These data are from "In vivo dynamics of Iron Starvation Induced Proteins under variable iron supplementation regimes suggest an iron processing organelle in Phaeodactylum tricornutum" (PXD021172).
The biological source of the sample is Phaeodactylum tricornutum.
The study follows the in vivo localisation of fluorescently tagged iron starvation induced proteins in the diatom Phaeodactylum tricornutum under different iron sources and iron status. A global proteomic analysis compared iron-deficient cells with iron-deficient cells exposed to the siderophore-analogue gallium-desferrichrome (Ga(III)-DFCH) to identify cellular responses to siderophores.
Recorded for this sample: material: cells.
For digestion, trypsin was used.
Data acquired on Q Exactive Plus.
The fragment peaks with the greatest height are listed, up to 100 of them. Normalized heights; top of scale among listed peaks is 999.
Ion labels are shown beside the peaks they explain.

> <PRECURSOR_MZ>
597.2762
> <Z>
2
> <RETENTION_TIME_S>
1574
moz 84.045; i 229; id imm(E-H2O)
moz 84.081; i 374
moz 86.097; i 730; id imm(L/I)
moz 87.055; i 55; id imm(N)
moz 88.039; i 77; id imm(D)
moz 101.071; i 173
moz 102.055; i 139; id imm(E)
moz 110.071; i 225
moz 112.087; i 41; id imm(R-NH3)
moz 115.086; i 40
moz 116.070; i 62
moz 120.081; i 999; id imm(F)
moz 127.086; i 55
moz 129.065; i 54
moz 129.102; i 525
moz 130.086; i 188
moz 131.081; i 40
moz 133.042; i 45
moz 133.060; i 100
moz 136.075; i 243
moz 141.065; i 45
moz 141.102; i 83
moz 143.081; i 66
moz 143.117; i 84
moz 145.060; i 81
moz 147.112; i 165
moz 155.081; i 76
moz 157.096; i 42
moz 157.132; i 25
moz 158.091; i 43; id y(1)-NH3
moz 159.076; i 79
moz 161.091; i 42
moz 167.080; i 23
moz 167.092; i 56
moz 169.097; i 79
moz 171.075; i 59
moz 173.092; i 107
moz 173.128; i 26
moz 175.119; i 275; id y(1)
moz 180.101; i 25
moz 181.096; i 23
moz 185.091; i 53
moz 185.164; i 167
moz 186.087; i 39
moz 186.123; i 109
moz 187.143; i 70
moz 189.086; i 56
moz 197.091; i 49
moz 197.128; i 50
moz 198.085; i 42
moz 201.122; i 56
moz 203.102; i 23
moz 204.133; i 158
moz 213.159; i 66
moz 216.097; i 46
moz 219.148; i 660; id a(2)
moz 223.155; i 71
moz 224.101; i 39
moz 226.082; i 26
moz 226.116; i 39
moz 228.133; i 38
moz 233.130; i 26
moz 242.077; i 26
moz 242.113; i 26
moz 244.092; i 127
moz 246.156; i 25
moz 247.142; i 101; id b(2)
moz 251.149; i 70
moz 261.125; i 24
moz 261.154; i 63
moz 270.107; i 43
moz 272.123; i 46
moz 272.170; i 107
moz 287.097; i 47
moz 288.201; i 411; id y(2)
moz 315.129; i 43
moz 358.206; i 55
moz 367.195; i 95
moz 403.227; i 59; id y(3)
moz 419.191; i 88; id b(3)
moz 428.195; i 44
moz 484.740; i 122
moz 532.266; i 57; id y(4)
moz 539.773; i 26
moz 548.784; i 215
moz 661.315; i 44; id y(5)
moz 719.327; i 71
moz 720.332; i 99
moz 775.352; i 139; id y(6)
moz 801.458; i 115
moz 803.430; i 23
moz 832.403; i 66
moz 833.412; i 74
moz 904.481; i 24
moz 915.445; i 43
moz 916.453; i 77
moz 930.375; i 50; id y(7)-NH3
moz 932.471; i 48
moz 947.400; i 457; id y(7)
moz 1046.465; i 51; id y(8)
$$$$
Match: FVD[Carbamidomethyl]NEEDLR
How sure: very likely
Chemical formula: C50H76N14O20
Explained intensity: 42%
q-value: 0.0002
Organism: Phaeodactylum tricornutum